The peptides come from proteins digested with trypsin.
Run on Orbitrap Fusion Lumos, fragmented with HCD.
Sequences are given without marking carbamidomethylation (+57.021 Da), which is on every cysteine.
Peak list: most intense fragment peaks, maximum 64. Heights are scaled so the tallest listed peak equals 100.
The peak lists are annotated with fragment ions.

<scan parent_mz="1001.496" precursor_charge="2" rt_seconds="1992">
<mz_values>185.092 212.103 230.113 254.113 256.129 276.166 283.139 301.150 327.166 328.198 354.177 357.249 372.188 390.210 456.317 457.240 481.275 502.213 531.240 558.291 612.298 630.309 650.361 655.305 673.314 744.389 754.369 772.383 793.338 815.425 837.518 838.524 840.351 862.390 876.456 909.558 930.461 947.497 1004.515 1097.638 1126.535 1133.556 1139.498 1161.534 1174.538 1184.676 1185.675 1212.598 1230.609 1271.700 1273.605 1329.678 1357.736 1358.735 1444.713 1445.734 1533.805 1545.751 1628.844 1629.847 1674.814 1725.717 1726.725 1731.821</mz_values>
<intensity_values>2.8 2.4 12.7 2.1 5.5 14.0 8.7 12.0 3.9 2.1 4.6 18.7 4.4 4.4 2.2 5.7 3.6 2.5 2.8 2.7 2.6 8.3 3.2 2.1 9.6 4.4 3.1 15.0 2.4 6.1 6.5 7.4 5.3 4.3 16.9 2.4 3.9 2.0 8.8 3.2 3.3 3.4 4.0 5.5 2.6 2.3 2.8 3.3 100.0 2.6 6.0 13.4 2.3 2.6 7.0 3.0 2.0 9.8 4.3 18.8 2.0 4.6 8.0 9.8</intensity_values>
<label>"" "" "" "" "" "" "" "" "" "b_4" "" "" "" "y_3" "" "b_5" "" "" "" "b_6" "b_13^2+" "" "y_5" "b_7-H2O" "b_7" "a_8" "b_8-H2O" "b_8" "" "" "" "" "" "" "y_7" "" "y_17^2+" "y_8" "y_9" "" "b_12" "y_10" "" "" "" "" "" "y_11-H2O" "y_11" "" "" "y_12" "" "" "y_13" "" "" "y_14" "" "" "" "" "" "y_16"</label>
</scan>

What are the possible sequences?
AAKGETDVPEGAPEFISQR (high)

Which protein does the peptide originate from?
Chitin synthase (CTHT_0051660, G0SDG1, Chaetomium thermophilum), residues 507 to 525.